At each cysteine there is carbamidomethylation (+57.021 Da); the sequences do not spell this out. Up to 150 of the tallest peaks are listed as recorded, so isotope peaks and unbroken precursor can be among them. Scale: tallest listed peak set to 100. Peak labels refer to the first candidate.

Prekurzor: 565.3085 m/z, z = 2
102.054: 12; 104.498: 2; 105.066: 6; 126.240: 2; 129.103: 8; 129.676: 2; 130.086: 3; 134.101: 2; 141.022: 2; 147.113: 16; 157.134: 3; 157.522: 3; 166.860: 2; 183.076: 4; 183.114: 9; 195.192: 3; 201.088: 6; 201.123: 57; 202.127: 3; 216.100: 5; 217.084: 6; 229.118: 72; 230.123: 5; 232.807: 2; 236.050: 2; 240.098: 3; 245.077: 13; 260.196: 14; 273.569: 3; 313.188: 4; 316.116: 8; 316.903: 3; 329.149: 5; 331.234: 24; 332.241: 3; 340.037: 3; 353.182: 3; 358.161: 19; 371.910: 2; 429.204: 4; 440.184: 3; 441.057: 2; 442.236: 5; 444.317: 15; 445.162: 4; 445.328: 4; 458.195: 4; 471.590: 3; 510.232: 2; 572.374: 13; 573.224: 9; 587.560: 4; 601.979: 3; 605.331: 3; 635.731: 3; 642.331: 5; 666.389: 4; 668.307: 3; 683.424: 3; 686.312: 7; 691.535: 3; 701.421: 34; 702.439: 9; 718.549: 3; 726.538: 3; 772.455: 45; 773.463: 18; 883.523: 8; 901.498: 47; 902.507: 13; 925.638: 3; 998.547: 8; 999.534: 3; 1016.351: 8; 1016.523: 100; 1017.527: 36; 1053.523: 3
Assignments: y1+ +K 147.113, y2+ +L 260.196, y3+ +A 331.234, y4+ +I 444.317, y5+ +Q 572.374, y6+ +E 701.421, y7+ +A 772.455, y8+ +E 901.498, y9+ +D 1016.523, b2+ +LD 229.118, b3+ +E 358.161, y1-H2O+ 129.103, y1-NH3+ 130.086, a2+ 201.123, internal-EA-H2O 183.076, internal-EA 201.088, internal-DE-CO 217.084, internal-DE 245.077, internal-QIA 313.188, internal-DEA 316.116, imm. E 102.054, a2+ isotope 202.127, b2+ isotope 230.123, y3+ isotope 332.241, y7+ isotope 773.463, y8+ isotope 902.507, y9+ isotope 1017.527
Interpretation: LDEAEQIALK
Est. probability: 0.50
Competing matches: LDEAEQLALK (prob. 0.50)
Neutral mass: 1128.602 Da

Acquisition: Source species: Homo sapiens. The proteins were cleaved with trypsin. Ions fragmented via HCD.